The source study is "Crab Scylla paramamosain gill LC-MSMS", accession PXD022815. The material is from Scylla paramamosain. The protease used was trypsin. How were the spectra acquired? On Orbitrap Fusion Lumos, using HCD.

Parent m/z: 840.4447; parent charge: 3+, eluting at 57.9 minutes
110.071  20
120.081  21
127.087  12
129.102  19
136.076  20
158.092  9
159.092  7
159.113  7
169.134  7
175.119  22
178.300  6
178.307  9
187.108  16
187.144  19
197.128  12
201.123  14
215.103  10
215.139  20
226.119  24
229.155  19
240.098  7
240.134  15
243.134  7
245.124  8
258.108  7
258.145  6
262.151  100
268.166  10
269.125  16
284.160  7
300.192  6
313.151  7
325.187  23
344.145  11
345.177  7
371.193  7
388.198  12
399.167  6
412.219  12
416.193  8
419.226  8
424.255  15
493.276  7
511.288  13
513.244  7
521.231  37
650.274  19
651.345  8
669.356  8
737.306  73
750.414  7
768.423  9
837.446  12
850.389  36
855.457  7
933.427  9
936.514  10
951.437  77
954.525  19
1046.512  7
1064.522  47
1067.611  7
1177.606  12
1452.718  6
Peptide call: EKSPQVVSVISSTLITLSEGSDSR (0.99)
Mods: none | Elemental formula: C106H183N29O41 | Monoisotopic mass: 2518.3126 Da | Error: -0.1 ppm | Bond coverage: 16 of 23 | Measured neutral mass: 2518.312 Da | Order taken from the database: E1-K2, P4-V6, S11-T13, G20-D22
Peaks accounted for:
m/z 175.119: y1
m/z 262.151: y2
m/z 521.231: y5
m/z 650.274: y6
m/z 737.306: y7
m/z 850.389: y8
m/z 951.437: y9
m/z 1064.522: y10
m/z 1177.606: y11
m/z 1452.718: y14
m/z 258.145: b2
m/z 345.177: b3
m/z 669.356: b6
m/z 768.423: b7
m/z 855.457: b8
m/z 954.525: b9
m/z 1067.611: b10
m/z 158.092: y1-NH3
m/z 245.124: y2-NH3
m/z 933.427: y9-H2O
m/z 1046.512: y10-H2O
m/z 240.134: b2-H2O
m/z 651.345: b6-H2O
m/z 750.414: b7-H2O
m/z 837.446: b8-H2O
m/z 419.226: b8-H2O++
m/z 936.514: b9-H2O
m/z 159.113: internal VS-CO
m/z 187.108: internal VS
m/z 187.144: internal TL-CO
m/z 197.128: internal TL-H2O
m/z 201.123: internal IS
m/z 215.139: internal TL
m/z 226.119: internal PQ
m/z 300.192: internal SVI
m/z 313.151: internal SPQ
m/z 325.187: internal PQV
m/z 412.219: internal SPQV
m/z 424.255: internal PQVV
m/z 511.288: internal PQVVS